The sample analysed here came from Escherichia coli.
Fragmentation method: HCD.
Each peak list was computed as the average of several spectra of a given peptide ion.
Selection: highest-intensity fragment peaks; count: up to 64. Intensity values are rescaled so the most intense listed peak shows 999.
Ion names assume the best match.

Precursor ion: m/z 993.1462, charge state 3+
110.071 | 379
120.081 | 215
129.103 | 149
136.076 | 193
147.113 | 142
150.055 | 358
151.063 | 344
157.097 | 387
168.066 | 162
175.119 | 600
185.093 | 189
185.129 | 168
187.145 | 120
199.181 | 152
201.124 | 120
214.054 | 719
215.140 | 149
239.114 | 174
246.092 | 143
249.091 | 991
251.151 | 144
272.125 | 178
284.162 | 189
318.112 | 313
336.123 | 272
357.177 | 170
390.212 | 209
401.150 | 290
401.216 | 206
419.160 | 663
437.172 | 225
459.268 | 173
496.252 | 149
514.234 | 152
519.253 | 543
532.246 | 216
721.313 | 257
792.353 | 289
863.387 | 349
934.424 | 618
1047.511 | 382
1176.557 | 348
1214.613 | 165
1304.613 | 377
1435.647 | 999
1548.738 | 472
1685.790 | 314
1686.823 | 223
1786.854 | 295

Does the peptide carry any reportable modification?
Yes, the peptide is modified: oxidation on M2.

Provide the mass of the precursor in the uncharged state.
2976.417 Da = 3 × (m/z − 1.00728).

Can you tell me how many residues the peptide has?
The peptide is 28 residues long.

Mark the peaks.
110.071	Imm-H
175.119	y1
185.093	b2-64
185.129	internal IA
187.145	internal TI-28
201.124	internal VT
215.140	internal TI
239.114	internal TH
249.091	b2
251.151	internal HI
272.125	b3-64
318.112	b3-18
336.123	b3
357.177	internal DAVA
390.212	y3
419.160	b4-18
437.172	b4
519.253	y4
532.246	b5-18
721.313	y6
792.353	y7
863.387	y8
1047.511	y10
1176.557	y11
1304.613	y12
1435.647	y13
1548.738	y14
1685.790	y15
1786.854	y16

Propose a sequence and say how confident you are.
TM[+15.9949]STIVDAVASVTHIMQEIAAASDEQSR, very strong

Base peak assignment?
The signal at m/z 1435.647 corresponds to y13, namely the last 13 residues (MQEIAAASDEQSR), charge 1+.

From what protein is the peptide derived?
Methyl-accepting chemotaxis protein III (trg, P05704), residues 449 to 476.

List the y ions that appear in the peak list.
y1, y3, y4, y6, y7, y8, y10, y11, y12, y13, y14, y15 and y16.

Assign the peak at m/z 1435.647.
The peak at m/z 1435.647 is assigned to y13, which represents the last 13 residues (MQEIAAASDEQSR), charge 1+.